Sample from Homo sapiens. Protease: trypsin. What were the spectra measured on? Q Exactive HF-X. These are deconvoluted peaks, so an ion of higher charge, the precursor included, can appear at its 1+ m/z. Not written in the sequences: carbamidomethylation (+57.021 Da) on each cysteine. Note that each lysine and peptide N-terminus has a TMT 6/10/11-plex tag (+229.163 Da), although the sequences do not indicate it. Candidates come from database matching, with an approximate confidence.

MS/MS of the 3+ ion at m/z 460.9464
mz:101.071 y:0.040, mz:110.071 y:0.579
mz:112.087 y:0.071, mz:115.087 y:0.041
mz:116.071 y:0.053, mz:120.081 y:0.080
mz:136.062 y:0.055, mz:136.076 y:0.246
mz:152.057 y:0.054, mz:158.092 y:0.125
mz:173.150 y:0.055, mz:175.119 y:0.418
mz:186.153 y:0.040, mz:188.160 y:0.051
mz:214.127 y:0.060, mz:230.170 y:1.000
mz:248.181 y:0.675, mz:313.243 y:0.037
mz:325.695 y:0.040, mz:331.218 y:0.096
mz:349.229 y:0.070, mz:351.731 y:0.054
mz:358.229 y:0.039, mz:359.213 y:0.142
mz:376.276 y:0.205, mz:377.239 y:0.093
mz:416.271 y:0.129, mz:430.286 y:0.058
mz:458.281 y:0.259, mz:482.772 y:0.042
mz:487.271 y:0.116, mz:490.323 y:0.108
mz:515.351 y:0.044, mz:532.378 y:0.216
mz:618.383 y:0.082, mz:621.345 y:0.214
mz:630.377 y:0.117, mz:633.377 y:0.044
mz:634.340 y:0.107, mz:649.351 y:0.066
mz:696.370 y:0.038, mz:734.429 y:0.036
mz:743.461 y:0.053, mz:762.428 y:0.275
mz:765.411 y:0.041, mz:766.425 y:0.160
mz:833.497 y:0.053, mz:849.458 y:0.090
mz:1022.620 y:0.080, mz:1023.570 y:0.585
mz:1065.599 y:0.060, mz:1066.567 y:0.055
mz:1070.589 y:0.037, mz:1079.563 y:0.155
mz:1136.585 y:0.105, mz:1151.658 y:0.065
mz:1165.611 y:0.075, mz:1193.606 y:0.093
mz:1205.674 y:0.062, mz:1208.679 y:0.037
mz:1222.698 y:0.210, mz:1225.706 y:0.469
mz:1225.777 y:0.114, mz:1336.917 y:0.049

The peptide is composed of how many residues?
Peptide length = 7 residues.

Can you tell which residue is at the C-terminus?
It is lysine (K).

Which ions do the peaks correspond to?
112.087 -> R-17 immonium, 136.076 -> Y immonium, 230.170 -> cleaved tag, 331.218 -> a(1), 359.213 -> b(1), 376.276 -> y(1), 430.286 -> a(2), 458.281 -> b(2), 515.351 -> y(2)-17, 532.378 -> y(2), 621.345 -> b(3), 630.377 -> y(3)-17, 734.429 -> b(4), 743.461 -> y(4)-17, 849.458 -> b(5), 1022.620 -> y(6)

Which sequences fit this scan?
EVYLDRK, 99%

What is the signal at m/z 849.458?
m/z 849.458 is due to b(5), that is, the first 5 residues (EVYLD), charge 1+.

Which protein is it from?
Tyrosine-protein kinase SYK (SYK, P43405), residues 362 to 368.

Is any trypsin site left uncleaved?
Total missed: 1 (after R6).

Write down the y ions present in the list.
y1, y2 and y6.